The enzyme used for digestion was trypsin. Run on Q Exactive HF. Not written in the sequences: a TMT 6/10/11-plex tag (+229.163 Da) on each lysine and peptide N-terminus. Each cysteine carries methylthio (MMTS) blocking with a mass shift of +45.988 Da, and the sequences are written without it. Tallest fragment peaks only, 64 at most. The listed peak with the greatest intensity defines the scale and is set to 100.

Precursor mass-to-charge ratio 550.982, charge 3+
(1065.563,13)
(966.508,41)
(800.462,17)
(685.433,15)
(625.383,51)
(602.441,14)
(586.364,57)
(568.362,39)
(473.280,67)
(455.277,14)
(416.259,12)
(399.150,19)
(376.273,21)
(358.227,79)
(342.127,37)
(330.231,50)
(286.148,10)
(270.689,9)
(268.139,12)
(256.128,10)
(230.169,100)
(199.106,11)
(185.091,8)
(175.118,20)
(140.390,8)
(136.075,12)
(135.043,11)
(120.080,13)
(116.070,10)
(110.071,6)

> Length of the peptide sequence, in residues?
Residues: 13.

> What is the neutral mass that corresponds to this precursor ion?
Applying (m/z − 1.00728) × 3 yields 1649.924 Da.

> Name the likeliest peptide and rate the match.
1. QPIGPEDVLGLQR	secure

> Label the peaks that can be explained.
230.169 (cleaved tag) | 358.227 (b1) | 473.280 (y4) | 586.364 (y5) | 625.383 (b4) | 330.231 (a1) | 966.508 (b7) | 568.362 (b3) | 342.127 (int. PED) | 175.118 (y1) | 399.150 (int. GPED) | 800.462 (y7) | 685.433 (y6) | 455.277 (b2) | 1065.563 (b8) | 416.259 (y3) | 286.148 (y2-NH3)

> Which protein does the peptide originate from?
Protein unc-119 homolog A (Unc119, Q9Z2R6, Mus musculus), residues 58 to 70 (shared; other genes: 1).